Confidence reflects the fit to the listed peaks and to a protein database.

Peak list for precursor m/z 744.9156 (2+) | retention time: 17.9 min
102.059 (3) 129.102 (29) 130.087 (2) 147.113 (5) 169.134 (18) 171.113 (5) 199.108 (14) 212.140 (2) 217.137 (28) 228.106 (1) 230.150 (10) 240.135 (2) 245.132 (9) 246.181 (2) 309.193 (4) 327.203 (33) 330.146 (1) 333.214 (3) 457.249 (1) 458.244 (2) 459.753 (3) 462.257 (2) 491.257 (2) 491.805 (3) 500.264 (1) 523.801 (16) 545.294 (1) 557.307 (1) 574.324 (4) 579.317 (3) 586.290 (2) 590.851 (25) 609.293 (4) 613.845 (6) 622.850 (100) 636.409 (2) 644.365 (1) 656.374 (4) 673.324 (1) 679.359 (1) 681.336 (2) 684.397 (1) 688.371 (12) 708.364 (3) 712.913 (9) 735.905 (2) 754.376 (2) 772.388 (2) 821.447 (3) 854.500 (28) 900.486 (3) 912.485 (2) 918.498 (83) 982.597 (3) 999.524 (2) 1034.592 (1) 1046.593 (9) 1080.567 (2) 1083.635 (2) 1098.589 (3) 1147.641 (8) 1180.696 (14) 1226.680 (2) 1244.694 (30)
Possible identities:
  LMPTKPLVM(ox)ESVK, 0.99
Explained intensity: 91%
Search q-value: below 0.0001
Interpreted peaks: y1-H2O = 129.10; y1-NH3 = 130.09; y1 = 147.11; int PT-CO = 171.11; int PT = 199.11; int TK-H2O = 212.14; a2 = 217.14; int TK = 230.15; b2 = 245.13; y2 = 246.18; int PTK-H2O = 309.19; int PTK = 327.20; int MPT = 330.15; y3 = 333.21; int PLVM(ox) = 457.25; int MPTK = 458.24; y8^2 = 459.75; y4 = 462.26; y9-CH4SO^2 = 491.81; y9^2 = 523.80; y5-CH4SO = 545.29; y10^2 = 574.32; int PLVM(ox)E = 586.29; y11-CH4SO^2 = 590.85; y5 = 609.29; y11-H2O^2 = 613.85; y11^2 = 622.85; int PTKPLV = 636.41; y6-CH4SO = 644.37; y12-CH4SO^2 = 656.37; int PLVM(ox)ES = 673.32; y12^2 = 688.37; y6 = 708.36; prec-CH4SO^2 = 712.91; prec-H2O^2 = 735.91; y7 = 821.45; y8-CH4SO = 854.50; y8-H2O = 900.49; y8 = 918.50; y9-CH4SO = 982.60; y9 = 1046.59; y10 = 1147.64; y11-CH4SO = 1180.70; y11-H2O = 1226.68; y11 = 1244.69

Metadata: Species listed for the study: Nitratidesulfovibrio vulgaris str. Hildenborough and Methanococcus maripaludis S2. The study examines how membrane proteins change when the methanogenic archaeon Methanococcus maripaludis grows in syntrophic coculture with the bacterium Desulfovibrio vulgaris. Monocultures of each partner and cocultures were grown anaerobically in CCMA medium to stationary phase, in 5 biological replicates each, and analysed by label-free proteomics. The sample: treatment: monoculture; material: whole cells; medium: CCMA medium, anaerobic, 37 °C; time: stationary phase. Protein digestion was performed with trypsin. Acquired on Orbitrap Exploris 480 with HCD.